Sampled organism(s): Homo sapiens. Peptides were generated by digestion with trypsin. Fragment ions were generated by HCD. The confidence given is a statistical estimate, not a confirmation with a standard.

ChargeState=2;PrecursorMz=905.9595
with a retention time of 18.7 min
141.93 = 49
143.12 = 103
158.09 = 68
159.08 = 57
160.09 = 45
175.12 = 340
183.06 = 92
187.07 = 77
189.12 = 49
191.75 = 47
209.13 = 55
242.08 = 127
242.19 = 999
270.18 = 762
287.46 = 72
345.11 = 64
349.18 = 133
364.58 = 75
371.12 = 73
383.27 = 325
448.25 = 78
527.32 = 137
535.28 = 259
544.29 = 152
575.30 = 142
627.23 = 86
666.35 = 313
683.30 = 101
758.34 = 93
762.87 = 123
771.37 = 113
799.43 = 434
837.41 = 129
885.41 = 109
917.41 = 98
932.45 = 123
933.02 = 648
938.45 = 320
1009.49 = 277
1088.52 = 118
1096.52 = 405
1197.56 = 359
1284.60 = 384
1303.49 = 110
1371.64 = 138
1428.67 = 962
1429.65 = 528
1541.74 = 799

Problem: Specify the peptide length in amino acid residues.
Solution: 18 residues in total.

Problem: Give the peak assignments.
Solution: y1 +R 175.12; y3 +SS 349.18; y4 +V 448.25; y5 +S 535.28; y8 +NST 837.41; y9 +T 938.45; y10 +A 1009.49; y11 +S 1096.52; y12 +T 1197.56; y13 +S 1284.60; y14 +S 1371.64; y15 +G 1428.67; y16 +L 1541.74; y16 2+ 771.37; b2 +[+42.0106]-KV 270.18; b3 +L 383.27; b5 +GS 527.32; y1-NH3 158.09; y16-NH3 2+ 762.87; a1 143.12; a2 242.19; internal SA 159.08

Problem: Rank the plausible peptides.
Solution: [+42.0106]-KVLGSSTSATNSTSVSSR (prob. 0.99)

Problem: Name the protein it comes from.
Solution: PCNA-associated factor (PCLAF, Q15004), residues 24 to 41.

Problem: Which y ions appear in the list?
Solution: y1, y3, y4, y5, y8, y9, y10, y11, y12, y13, y14, y15 and y16.